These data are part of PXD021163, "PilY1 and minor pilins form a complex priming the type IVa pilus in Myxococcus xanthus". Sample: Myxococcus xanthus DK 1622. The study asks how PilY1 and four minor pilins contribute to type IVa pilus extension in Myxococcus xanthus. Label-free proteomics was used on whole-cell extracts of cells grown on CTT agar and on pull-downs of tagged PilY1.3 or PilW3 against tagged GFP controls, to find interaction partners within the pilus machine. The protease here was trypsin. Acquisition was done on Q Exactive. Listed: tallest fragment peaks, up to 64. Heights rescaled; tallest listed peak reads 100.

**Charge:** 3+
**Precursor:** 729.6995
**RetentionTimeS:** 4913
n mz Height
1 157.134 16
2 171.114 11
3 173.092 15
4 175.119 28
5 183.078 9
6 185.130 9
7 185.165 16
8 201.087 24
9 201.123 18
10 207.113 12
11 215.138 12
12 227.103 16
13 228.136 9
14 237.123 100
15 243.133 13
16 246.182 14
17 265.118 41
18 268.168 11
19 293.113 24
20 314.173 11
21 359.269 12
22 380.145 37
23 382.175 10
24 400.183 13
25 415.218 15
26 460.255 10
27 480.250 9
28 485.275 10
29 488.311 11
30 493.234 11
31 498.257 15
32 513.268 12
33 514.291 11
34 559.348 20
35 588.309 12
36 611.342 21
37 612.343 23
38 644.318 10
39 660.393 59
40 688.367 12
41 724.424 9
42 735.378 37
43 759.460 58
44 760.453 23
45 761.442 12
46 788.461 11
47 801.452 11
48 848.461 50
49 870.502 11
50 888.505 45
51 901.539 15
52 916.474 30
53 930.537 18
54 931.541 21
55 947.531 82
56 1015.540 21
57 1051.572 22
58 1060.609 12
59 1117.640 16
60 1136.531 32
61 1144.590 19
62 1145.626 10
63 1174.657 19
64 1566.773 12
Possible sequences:
- TYDLKPEMSAYEVTAELVK	99%
Formula: C98H155N21O33S | Calculated monoisotopic mass: 2186.0817 Da | Mass error: -2.3 ppm | Matched intensity: 38% | Bonds covered: 12 of 18 | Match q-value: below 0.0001 | From protein: 2,3-bisphosphoglycerate-independent phosphoglycerate mutase (gpmI, Q1DCX8) | Taxon: Myxococcus xanthus
Peak assignments: 237.123 -> a2, 246.182 -> y2, 265.118 -> b2, 314.173 -> int(AEL), 359.269 -> y3, 380.145 -> b3, 415.218 -> int(TAEL), 488.311 -> y4, 493.234 -> b4, 559.348 -> y5, 660.393 -> y6, 759.460 -> y7, 870.502 -> y8-H2O, 888.505 -> y8, 1051.572 -> y9, 1136.531 -> b10, 1566.773 -> y14